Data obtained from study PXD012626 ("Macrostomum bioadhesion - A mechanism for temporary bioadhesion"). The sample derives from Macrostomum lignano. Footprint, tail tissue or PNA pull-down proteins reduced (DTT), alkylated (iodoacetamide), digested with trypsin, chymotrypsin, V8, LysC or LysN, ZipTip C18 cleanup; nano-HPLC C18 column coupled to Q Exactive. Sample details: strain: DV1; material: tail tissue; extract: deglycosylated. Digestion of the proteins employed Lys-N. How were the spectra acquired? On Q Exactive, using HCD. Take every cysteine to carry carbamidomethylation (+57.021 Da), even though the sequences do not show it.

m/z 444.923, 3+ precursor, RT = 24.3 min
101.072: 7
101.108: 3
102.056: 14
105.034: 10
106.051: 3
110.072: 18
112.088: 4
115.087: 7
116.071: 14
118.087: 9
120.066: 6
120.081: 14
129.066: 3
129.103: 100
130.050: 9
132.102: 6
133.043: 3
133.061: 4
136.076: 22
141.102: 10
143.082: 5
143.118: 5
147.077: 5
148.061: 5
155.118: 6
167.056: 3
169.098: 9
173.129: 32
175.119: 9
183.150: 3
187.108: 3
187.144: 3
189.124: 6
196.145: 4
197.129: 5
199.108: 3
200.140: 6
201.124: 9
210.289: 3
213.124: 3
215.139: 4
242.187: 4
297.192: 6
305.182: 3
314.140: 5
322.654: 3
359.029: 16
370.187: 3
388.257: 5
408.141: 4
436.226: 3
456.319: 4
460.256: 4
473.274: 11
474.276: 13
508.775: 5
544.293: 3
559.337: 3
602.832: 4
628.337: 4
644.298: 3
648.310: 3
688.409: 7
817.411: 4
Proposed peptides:
- KPAKYDEIKAAV, tentative, 45%
- PAKYDEIKAAVK, tentative, 40%
More than one peptide fits the precursor and some of the fragments.
Annotation (best match): a1 101.108; imm(E) 102.056; y1 118.087; imm(Y) 136.076; y2 189.124; b3 297.192; y4 388.257; y11++ 602.832